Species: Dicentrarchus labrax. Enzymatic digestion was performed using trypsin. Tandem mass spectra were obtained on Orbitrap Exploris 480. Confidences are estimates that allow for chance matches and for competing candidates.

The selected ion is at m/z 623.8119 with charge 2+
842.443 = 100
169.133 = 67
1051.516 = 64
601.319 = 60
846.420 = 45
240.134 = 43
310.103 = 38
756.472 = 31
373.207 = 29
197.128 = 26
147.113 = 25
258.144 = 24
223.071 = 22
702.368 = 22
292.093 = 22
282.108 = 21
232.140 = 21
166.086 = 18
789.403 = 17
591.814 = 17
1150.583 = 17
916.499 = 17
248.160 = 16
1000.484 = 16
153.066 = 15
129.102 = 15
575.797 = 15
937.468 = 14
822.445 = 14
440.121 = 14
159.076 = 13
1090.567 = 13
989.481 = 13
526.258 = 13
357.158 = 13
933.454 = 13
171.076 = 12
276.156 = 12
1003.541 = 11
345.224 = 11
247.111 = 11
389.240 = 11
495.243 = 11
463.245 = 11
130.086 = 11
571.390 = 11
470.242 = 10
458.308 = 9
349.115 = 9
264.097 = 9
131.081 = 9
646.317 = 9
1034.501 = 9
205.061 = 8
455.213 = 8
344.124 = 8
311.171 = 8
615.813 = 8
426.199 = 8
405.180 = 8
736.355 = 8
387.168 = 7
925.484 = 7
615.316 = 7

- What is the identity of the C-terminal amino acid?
  The residue is lysine (K).

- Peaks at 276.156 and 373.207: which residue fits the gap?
  Gap: 97.051 | Match: proline (P) | Residue mass: 97.053

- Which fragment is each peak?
  147.113,y1
276.156,y2
373.207,y3
646.317,y5
842.443,y7
989.481,y8
495.243,y8^2+
159.076,b2
258.144,b3
405.180,b4
129.102,y1-18
130.086,y1-17
925.484,y8-64
463.245,y8-64^2+
240.134,b3-18
387.168,b4-18
131.081,a2
591.814,p-64^2+
357.158,internal PVC[Carbamidomethyl]
470.242,internal PVC[Carbamidomethyl]L

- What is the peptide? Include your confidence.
  ASVM[Oxidation]PVC[Carbamidomethyl]LPEK
Confidence in the match: almost certain, 99%

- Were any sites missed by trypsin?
  None present.

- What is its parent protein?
  Vitamin K-dependent protein C (A0A8C4GQZ9), residues 895 to 905; number of other genes with the same peptide: 6.

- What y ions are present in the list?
  y1, y2, y3, y5, y7 and y8.

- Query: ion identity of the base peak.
  m/z 842.443 is labelled y7, which refers to the last 7 residues (PVCLPEK), charge 1+.